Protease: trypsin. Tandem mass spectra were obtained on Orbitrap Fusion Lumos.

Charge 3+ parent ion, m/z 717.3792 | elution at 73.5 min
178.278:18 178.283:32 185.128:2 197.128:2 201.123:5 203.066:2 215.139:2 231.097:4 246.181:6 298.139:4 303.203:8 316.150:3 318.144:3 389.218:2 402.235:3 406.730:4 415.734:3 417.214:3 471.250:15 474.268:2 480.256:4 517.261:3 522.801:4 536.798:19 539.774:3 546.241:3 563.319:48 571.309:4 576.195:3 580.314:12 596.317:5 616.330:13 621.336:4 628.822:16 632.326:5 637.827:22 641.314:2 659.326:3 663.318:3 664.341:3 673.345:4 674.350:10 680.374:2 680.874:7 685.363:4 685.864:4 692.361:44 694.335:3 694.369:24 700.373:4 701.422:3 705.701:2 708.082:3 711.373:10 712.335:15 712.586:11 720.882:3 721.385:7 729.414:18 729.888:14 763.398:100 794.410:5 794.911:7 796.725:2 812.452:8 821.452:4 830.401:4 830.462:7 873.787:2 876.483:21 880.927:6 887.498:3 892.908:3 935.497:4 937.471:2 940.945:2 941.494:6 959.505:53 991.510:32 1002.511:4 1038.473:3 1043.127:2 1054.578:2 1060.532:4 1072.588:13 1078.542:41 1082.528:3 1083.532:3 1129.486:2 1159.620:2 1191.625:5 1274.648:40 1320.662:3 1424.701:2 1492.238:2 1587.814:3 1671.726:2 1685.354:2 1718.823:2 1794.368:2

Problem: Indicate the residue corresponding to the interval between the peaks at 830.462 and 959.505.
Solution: The gap equals 129.043 and corresponds to glutamate (E), which has a residue mass of 129.043.

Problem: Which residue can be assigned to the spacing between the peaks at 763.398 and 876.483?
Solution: Spacing 113.085 -> leucine or isoleucine (L/I), residue mass 113.084.

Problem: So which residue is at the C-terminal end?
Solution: Residue: lysine (K).

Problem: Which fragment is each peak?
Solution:
y2 246.181
y3 303.203
y5 563.319
y6 692.361
y7 763.398
y8 876.483
y9 991.510
y10 1078.542
y10 2+ 539.774
y11 1191.625
y11 2+ 596.317
y12 1320.662
b4 402.235
b5 517.261
b6 616.330
b7 729.414
b8 830.462
b8 2+ 415.734
b9 959.505
b9 2+ 480.256
b10 1072.588
b10 2+ 536.798
b11 1159.620
b11 2+ 580.314
b12 1274.648
b12 2+ 637.827
b13 2+ 694.369
b14 2+ 729.888
b15 1587.814
b15 2+ 794.410
b19 2+ 1002.511
y6-H2O 674.350
y10-H2O 1060.532
b8-H2O 812.452
b8-H2O 2+ 406.730
b9-H2O 941.494
b9-H2O 2+ 471.250
b10-H2O 1054.578
b11-H2O 2+ 571.309
b12-H2O 2+ 628.822
b13-H2O 2+ 685.363
b14-H2O 2+ 720.882
a7 701.422
int. IA 185.128
int. LT-H2O 197.128
int. LS 201.123
int. SD 203.066
int. LT 215.139
int. TE 231.097
int. AEP 298.139
int. LSD 316.150
int. PYG 318.144
int. PYGV 417.214
b13-H2O 2+ isotope 685.864
b15 2+ isotope 794.911

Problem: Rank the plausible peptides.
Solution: KSSVDVLTELSDIAEPYGVK
Chance of being right: 99%
Could also be: none close

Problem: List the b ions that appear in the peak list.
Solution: b4, b5, b6, b7, b8, b9, b10, b11, b12, b13, b14, b15 and b19.